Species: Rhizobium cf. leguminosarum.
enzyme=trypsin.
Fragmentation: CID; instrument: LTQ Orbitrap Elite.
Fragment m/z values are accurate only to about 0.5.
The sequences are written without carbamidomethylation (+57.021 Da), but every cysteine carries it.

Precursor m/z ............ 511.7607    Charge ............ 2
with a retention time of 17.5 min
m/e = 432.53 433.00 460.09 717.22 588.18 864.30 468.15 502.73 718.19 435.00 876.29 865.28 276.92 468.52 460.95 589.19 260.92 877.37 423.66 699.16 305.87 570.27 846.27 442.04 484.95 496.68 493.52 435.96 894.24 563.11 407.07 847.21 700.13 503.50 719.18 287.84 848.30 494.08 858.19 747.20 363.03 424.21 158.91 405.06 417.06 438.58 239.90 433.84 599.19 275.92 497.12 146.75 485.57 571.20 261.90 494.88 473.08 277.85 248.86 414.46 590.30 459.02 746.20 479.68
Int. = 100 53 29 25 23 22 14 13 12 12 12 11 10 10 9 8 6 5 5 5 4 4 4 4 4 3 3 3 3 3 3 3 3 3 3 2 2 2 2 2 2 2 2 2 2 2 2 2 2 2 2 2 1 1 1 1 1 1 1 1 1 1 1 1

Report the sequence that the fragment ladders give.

The 2+ precursor at m/z 511.7607 corresponds to a neutral mass of 1021.507 Da.

y-ion series, C-terminus onward, starting at 19.018 (water plus a proton):
y? 363.03: +344.01 = an open gap
y? 460.09: +97.06 = P
y? 588.18: +128.09 = K/Q
y? 717.22: +129.04 = E
y? 864.30: +147.08 = F
From the final y ion to the whole peptide (MH+): 158.21 = maybe A + S, or G + T; order not shown

Here is the b series, read from the N-terminus and starting from a proton (1.007):
b? 305.87: +304.86 = an open gap
b? 435.00: +129.13 = E
b? 563.11: +128.11 = K/Q
b? 747.20: +184.09 = maybe A + L/I, or P + S; order not shown
b? 876.29: +129.09 = E
Delta (MH+ - H2O - last b): 128.21 = K/Q

Given the precursor mass, the b ion at 747.20 and the y ion at 363.03 break bonds that are 86.71 apart: S

That gives [gap 158.21]FE(K/Q)PSE(K/Q); these steps do not settle the rest.

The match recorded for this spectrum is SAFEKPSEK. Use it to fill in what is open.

SA accounts for the 158.21 gap (calc. 158.069).
The peptide's calculated mass is 1021.508 Da.

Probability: 0.99
Identified fragments: y3+ at 363.03, y4+ at 460.09, y5+ at 588.18, y6+ at 717.22, y7+ at 864.30, y7++ at 432.53, y8++ at 468.15, b3+ at 305.87, b4+ at 435.00, b5+ at 563.11, b7+ at 747.20, b8+ at 876.29, y4-H2O+ at 442.04, y5-H2O+ at 570.27, y6-H2O+ at 699.16, y7-H2O+ at 846.27, b8-H2O+ at 858.19, a4+ at 407.07, precursor-H2O++ at 502.73, b4+ M+1 at 435.96, y4+ M+1 at 460.95, y5+ M+1 at 589.19, y6+ M+1 at 718.19, y7+ M+1 at 865.28, b8+ M+1 at 877.37